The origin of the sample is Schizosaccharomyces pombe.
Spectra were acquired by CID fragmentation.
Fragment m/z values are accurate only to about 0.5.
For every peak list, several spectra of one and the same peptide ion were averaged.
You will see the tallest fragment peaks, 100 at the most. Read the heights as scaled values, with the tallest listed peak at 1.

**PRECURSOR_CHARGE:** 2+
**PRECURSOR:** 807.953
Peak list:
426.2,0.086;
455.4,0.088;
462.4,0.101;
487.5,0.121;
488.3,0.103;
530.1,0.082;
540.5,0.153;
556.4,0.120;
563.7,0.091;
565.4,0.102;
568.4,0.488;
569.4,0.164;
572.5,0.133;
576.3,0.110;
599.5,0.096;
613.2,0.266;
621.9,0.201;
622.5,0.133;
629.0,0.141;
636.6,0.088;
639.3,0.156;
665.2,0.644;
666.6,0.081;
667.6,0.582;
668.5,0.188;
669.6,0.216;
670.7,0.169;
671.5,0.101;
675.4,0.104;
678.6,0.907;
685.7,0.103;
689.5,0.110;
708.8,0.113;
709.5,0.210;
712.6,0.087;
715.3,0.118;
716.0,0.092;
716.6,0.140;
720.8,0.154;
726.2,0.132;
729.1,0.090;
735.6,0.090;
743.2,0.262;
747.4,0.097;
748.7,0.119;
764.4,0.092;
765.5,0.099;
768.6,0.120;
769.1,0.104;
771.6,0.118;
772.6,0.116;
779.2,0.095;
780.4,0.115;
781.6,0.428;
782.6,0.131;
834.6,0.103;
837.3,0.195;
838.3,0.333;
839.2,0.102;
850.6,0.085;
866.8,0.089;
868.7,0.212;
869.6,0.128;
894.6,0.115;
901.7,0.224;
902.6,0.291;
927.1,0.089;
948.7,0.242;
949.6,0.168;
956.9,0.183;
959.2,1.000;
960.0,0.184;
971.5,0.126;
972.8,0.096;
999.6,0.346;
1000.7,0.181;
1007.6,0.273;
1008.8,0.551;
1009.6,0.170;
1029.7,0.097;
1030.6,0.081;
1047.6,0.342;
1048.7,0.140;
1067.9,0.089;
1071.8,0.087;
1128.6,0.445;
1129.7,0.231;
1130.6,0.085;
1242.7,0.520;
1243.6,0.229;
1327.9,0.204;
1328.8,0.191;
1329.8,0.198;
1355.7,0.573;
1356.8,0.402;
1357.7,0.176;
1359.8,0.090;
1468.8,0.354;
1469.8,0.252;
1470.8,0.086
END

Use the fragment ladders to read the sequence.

At charge 2+, a precursor m/z of 807.953 gives a neutral mass of 1613.891 Da.

y series, C-terminal end first, starting from the mass of water plus a proton (19.018):
y 487.5: +468.5 = a gap that this step does not resolve
y 747.4: +259.9 = possibly E + M, or F + L/I, or L/I + M(+15.99), or P + Y
y 834.6: +87.2 = S
y 1047.6: +213.0 = possibly G + R, or N + V
y 1359.8: +312.2 = tentatively R + R
From: last y ion; to: whole peptide (MH+); difference: 255.1 = possibly R + V

b ions read from the N-terminal end; the starting point is a proton (1.007):
b 455.4: +454.4 = a gap that this step does not resolve
b 568.4: +113.0 = L/I
b 667.6: +99.2 = V
b 781.6: +114.0 = N
b 999.6: +218.0 = possibly A + F, or A + M(+15.99), or C + D, or M + S
b 1128.6: +129.0 = E
b 1242.7: +114.1 = N
b 1355.7: +113.0 = L/I
b 1468.8: +113.1 = L/I
From: last b ion; to: whole peptide (MH+ - H2O); difference: 128.1 = K/Q

b 455.4 plus y 1359.8 differs from the neutral mass plus two protons by 199.3 = possibly A + K/Q
b 999.6 plus y 747.4 differs from the neutral mass plus two protons by 131.1 = M

Sequence with mass gaps: [255.1 Da][199.3 Da]LVNSMENLL(K/Q). Any L could be I.

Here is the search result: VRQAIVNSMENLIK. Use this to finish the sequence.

255.1 Da is VR, whose residues add up to 255.170.
199.3 Da is QA, whose residues add up to 199.096.
Total: 1613.892 Da calculated, 1613.891 Da from the precursor.

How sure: 99%
Peaks accounted for:
487.5 y4
747.4 y6
834.6 y7
1047.6 y9
1359.8 y12
455.4 b4
568.4 b5
667.6 b6
781.6 b7
999.6 b9
1128.6 b10
1242.7 b11
1355.7 b12
678.6 b12^2
1468.8 b13
569.4 b5 M+1
668.5 b6 M+1
782.6 b7 M+1
1000.7 b9 M+1
1048.7 y9 M+1
1129.7 b10 M+1
1243.6 b11 M+1
1356.8 b12 M+1
1469.8 b13 M+1